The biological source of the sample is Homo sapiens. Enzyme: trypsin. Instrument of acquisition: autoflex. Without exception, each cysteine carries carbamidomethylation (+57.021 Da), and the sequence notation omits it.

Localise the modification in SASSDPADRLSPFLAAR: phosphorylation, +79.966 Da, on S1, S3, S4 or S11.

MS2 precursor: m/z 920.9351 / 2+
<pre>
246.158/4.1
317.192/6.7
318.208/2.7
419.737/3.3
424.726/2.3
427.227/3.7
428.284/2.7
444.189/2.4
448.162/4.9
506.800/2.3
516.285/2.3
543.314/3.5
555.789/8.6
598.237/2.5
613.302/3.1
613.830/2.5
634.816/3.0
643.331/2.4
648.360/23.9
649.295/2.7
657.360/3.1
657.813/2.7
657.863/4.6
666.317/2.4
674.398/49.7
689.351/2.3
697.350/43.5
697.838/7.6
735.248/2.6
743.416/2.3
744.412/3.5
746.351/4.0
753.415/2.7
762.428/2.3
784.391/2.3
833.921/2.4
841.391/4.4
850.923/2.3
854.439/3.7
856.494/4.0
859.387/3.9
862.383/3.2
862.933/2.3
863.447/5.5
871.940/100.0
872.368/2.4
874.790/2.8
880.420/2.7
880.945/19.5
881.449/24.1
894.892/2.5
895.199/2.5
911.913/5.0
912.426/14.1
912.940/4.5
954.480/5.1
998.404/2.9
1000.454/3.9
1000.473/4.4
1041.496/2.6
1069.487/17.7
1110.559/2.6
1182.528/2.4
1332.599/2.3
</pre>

The signal assigned to y9++ at 555.789, y12++ at 697.350 and y8+ at 954.480 is compatible with S11 and not with S4. Fits S11, not S3: y9++ at 555.789, y12++ at 697.350 and y8+ at 954.480. Checked against y9++ at 555.789, y12++ at 697.350 and y8+ at 954.480: S11 fits, no fit for S1. The modification is assigned to S11: SASSDPADRLS[Phospho]PFLAAR.

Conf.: 99%
Fragment annotation:
246.16	y2+
317.19	y3+
444.19	b9++
448.16	b5+
506.80	y9-H3PO4++
555.79	y9++
598.24	b7-H2O+
613.30	y10++
648.36	y12-H3PO4++
657.36	y6-NH3+
674.40	y6+
697.35	y12++
743.42	y7-H3PO4+
746.35	y13-NH3++
841.39	y7+
856.49	y8-H3PO4+
871.94	prec-H3PO4++
911.91	prec-H2O++
912.43	prec-NH3++
954.48	y8+
1000.47	b10+
1069.49	b11-H3PO4+